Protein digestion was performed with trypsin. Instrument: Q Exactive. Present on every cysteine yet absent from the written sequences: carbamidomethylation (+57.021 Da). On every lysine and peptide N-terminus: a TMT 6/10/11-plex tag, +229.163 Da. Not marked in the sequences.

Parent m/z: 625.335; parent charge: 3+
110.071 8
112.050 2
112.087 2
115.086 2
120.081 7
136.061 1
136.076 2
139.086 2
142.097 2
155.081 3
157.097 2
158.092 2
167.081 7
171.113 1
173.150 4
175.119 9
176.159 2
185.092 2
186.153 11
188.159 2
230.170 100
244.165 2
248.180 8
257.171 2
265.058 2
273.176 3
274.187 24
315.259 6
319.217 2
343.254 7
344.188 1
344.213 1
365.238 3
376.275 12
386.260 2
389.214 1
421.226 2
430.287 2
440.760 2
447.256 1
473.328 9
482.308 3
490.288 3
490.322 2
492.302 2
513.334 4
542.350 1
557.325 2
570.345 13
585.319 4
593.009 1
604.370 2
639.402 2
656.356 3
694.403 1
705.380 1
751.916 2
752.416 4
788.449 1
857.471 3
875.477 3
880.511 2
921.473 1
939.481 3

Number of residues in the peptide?
The peptide has 12 residues.

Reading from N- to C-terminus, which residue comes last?
Residue: lysine (K).

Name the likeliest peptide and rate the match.
IM[Oxidation]NTFSVVPS[Phospho]PK
P(correct): 0.95

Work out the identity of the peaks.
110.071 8 ?
112.050 2 ?
112.087 2 ?
115.086 2 ?
120.081 7 F immonium
136.061 1 ?
136.076 2 ?
139.086 2 ?
142.097 2 ?
155.081 3 ?
157.097 2 ?
158.092 2 ?
167.081 7 ?
171.113 1 ?
173.150 4 ?
175.119 9 ?
176.159 2 ?
185.092 2 ?
186.153 11 ?
188.159 2 ?
230.170 100 intact tag
244.165 2 ?
248.180 8 ?
257.171 2 ?
265.058 2 ?
273.176 3 ?
274.187 24 ?
315.259 6 a1
319.217 2 ?
343.254 7 b1
344.188 1 ?
344.213 1 ?
365.238 3 ?
376.275 12 y1
386.260 2 ?
389.214 1 ?
421.226 2 ?
430.287 2 ?
440.760 2 ?
447.256 1 ?
473.328 9 y2
482.308 3 ?
490.288 3 b2
490.322 2 ?
492.302 2 ?
513.334 4 ?
542.350 1 y3-H3PO4
557.325 2 ?
570.345 13 ?
585.319 4 ?
593.009 1 ?
604.370 2 ?
639.402 2 y4-H3PO4
656.356 3 ?
694.403 1 ?
705.380 1 b4
751.916 2 ?
752.416 4 ?
788.449 1 b5-CH4SO
857.471 3 ?
875.477 3 b6-CH4SO
880.511 2 ?
921.473 1 b6-H2O
939.481 3 b6

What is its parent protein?
Tubulin beta-3 chain (TUBB3, Q13509), residues 163 to 174; number of other genes with the same peptide: 3.

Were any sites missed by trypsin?
None were missed.

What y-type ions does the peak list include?
y1 and y2.